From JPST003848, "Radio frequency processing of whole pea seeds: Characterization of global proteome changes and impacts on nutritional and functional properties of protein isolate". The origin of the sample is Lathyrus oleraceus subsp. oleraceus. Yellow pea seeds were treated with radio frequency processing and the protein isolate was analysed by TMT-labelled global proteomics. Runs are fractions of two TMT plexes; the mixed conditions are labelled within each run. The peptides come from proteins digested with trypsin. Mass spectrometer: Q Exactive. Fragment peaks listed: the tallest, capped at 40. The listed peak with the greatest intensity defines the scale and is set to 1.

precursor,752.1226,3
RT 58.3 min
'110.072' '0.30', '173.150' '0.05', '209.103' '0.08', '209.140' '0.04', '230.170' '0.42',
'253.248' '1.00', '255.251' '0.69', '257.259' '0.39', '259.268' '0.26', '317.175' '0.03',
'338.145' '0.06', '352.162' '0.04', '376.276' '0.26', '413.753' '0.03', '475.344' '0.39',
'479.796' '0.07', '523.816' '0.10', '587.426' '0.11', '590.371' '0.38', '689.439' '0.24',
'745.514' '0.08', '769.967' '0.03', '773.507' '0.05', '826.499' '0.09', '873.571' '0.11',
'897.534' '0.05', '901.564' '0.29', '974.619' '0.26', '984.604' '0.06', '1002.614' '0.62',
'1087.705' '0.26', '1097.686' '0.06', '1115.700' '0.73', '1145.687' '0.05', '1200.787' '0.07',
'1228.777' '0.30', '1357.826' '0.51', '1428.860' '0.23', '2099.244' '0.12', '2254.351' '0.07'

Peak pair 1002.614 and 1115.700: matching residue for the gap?
For a gap of 113.086, the match is leucine or isoleucine (L/I), with residue mass 113.084.

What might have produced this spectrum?
  (tmt)-K(tmt)WQTLIEAHVDVK(tmt) - 99%

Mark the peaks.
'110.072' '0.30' immonium H, '173.150' '0.05' ?, '209.103' '0.08' int AH, '209.140' '0.04' ?, '230.170' '0.42' intact tag,
'253.248' '1.00' ?, '255.251' '0.69' ?, '257.259' '0.39' ?, '259.268' '0.26' ?, '317.175' '0.03' ?,
'338.145' '0.06' int EAH, '352.162' '0.04' int HVD, '376.276' '0.26' y1, '413.753' '0.03' y5²⁺, '475.344' '0.39' y2,
'479.796' '0.07' ?, '523.816' '0.10' ?, '587.426' '0.11' b1, '590.371' '0.38' y3, '689.439' '0.24' y4,
'745.514' '0.08' a2, '769.967' '0.03' ?, '773.507' '0.05' b2, '826.499' '0.09' y5, '873.571' '0.11' a3,
'897.534' '0.05' y6, '901.564' '0.29' b3, '974.619' '0.26' a4, '984.604' '0.06' b4-H2O, '1002.614' '0.62' b4,
'1087.705' '0.26' a5, '1097.686' '0.06' b5-H2O, '1115.700' '0.73' b5, '1145.687' '0.05' ?, '1200.787' '0.07' a6,
'1228.777' '0.30' b6, '1357.826' '0.51' b7, '1428.860' '0.23' b8, '2099.244' '0.12' ?, '2254.351' '0.07' parent

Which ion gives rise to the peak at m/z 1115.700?
m/z 1115.700 represents b5, namely the first 5 residues (KWQTL), charge 1+.

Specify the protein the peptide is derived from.
Small ribosomal subunit protein eS1 (KIW84_046421, A0A9D5AY71, Pisum sativum), residues 153 to 165 (shared; other genes: 1).

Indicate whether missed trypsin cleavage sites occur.
Uncut after K1; total 1.